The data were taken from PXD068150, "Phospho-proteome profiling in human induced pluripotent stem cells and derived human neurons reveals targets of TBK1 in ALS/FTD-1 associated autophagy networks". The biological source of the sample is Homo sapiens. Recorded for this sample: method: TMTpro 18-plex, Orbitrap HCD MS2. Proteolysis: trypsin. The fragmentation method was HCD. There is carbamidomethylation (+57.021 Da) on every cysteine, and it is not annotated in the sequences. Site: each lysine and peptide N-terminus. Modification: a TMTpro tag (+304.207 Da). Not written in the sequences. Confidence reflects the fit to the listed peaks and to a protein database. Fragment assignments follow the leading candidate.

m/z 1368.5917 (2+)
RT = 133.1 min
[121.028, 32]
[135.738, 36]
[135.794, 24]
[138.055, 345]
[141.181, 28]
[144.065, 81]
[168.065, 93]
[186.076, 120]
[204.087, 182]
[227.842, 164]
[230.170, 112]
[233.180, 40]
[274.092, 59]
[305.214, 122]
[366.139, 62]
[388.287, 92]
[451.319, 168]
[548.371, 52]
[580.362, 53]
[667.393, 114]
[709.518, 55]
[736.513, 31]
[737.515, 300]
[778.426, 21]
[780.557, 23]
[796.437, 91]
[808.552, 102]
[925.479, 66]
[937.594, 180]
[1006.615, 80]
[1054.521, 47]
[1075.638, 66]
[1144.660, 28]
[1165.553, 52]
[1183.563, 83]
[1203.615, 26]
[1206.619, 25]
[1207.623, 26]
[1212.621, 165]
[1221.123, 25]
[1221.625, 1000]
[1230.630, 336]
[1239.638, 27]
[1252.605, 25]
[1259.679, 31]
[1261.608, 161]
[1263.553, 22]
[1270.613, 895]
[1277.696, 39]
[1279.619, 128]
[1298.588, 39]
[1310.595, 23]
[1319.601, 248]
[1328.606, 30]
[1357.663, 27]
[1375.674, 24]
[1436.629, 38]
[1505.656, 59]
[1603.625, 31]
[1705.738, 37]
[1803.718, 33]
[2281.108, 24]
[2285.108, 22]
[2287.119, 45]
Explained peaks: {"305.214": "tag ion", "451.319": "y1", "580.362": "y2", "667.393": "y3", "709.518": "a1", "737.515": "b1", "778.426": "y4-H2O", "780.557": "a2", "796.437": "y4", "808.552": "b2", "925.479": "y5", "937.594": "b3", "1006.615": "b4-H3PO4", "1054.521": "y6", "1165.553": "y7-H2O", "1183.563": "y7", "1298.588": "y8", "1319.601": "prec-H3PO4^2+"}
Suggested sequence: KAES[Phospho]S[Phospho]S[Phospho]DEEEESEK
How sure: 99%
PTMs: phosphorylation on S4, phosphorylation on S5 and phosphorylation on S6
Formula: C85[13C]21H176N19[15N]6O51P3
Monoisotopic mass: 2735.1687 Da
Intensity explained: 27%
Bonds covered: 11 of 13
Protein's organism: Homo sapiens